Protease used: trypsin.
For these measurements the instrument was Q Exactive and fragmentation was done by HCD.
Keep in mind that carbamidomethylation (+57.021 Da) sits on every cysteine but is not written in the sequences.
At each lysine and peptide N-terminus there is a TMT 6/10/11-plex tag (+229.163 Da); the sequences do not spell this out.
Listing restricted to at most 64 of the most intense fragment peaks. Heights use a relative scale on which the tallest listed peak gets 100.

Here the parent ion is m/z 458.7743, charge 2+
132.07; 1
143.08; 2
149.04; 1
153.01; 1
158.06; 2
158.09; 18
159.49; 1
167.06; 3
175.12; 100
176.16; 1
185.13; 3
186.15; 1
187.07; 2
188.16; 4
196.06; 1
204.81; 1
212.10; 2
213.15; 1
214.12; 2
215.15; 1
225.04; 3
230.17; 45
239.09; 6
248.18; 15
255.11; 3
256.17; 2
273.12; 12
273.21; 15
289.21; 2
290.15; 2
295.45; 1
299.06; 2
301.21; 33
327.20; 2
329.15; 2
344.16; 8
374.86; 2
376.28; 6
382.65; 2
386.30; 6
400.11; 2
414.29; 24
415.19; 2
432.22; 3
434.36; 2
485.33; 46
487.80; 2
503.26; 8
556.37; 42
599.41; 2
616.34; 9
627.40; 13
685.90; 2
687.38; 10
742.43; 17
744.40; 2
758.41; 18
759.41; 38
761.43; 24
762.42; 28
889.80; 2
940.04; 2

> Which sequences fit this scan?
{"ALAAADR": "firm"}

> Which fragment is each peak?
143.08 internal-AA; 158.09 y1-NH3; 175.12 y1; 185.13 internal-LA; 187.07 internal-AD; 214.12 internal-AAA; 230.17 tag ion; 256.17 internal-LAA; 273.12 y2-NH3; 273.21 a1; 290.15 y2; 301.21 b1; 327.20 internal-LAAA; 329.15 internal-AAAD; 344.16 y3-NH3; 386.30 a2; 414.29 b2; 415.19 y4-NH3; 432.22 y4; 485.33 b3; 503.26 y5; 556.37 b4; 599.41 a5; 616.34 y6; 627.40 b5; 742.43 b6

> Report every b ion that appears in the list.
b1, b2, b3, b4, b5 and b6.

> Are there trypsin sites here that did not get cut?
No missed sites.

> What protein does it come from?
Ubiquitin-like modifier-activating enzyme ATG7 (ATG7, O95352), residues 414 to 420.

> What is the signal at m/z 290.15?
m/z 290.15 = y2; the last 2 residues (DR), charge 1+.